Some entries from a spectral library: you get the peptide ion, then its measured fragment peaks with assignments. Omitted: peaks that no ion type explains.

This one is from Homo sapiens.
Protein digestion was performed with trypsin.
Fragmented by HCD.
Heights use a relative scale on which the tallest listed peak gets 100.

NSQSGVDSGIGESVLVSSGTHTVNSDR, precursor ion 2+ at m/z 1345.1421
1160.528 : 100% [y11]
1336.629 : 92% [precursor-NH3++]
1336.133 : 47% [precursor-H2O++]
691.340 : 38% [y6]
1372.684 : 37% [y13]
1744.841 : 37% [y17]
1259.597 : 31% [y12]
1073.503 : 30% [y10]
986.458 : 18% [y9]
2001.966 : 18% [y20]
491.218 : 16% [y4]
1558.799 : 16% [y15]
175.119 : 12% [y1]
1471.730 : 12% [y14]
590.290 : 11% [y5]
945.434 : 10% [b10]
929.446 : 10% [y8]
688.288 : 10% [b7]
Estimated probability: 0.99

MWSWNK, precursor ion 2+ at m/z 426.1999
534.273 : 100% [y4]
290.135 : 79% [a2]
720.354 : 75% [y5]
261.159 : 58% [y2]
159.093 : 53% [immonium W]
129.104 : 36% [y1-H2O]
274.121 : 23% [internal-WS]
447.238 : 19% [y3]
244.132 : 17% [y2-NH3]
318.131 : 15% [b2]
147.114 : 12% [y1]
246.128 : 9% [internal-WS-CO]
130.088 : 8% [y1-NH3]
702.341 : 7% [y5-H2O]
703.333 : 7% [y5-NH3]
430.212 : 5% [y3-NH3]
243.148 : 3% [y2-H2O]
352.169 : 3% [y5-NH3++]
388.165 : 3% [internal-SWN]
301.134 : 2% [internal-WN]
517.247 : 2% [y4-NH3]
Estimated probability: 0.99